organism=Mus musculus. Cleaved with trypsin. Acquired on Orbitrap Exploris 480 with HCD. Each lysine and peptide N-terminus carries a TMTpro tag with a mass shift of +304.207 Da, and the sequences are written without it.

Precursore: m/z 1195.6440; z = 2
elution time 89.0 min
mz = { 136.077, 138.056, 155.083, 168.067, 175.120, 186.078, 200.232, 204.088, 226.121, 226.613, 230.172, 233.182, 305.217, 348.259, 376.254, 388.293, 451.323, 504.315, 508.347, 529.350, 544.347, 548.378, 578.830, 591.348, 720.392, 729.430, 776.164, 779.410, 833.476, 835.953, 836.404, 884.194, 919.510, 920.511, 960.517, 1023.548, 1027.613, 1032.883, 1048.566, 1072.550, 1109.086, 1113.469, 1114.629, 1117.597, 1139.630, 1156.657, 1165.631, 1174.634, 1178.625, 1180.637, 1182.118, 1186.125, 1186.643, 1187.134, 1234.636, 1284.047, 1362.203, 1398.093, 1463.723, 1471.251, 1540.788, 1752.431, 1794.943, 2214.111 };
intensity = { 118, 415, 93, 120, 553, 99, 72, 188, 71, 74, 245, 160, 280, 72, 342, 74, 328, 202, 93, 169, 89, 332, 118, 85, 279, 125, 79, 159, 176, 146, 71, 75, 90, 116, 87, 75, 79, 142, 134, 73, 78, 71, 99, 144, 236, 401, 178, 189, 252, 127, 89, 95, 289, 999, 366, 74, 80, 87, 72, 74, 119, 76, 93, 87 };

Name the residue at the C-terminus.
That is arginine (R).

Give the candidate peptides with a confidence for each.
AQSELSGAADEAARAEIQIR (prob. 99%)

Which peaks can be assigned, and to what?
y1 = 175.120, tag ion = 305.217, a1 = 348.259, b1 = 376.254, b2 = 504.315, y4 = 529.350, y10++ = 578.830, b3 = 591.348, b4 = 720.392, y6 = 729.430, y15++ = 779.410, b5 = 833.476, y16++ = 835.953, b6 = 920.511, y9 = 1027.613, b8 = 1048.566, y10-NH3 = 1139.630, y10 = 1156.657, precursor-H2O++ = 1186.643, precursor-NH3++ = 1187.134, b10 = 1234.636, y15-NH3 = 1540.788

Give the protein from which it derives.
ATP synthase F(1) complex subunit delta, mitochondrial (Atp5f1d, Q9D3D9), residues 137 to 156.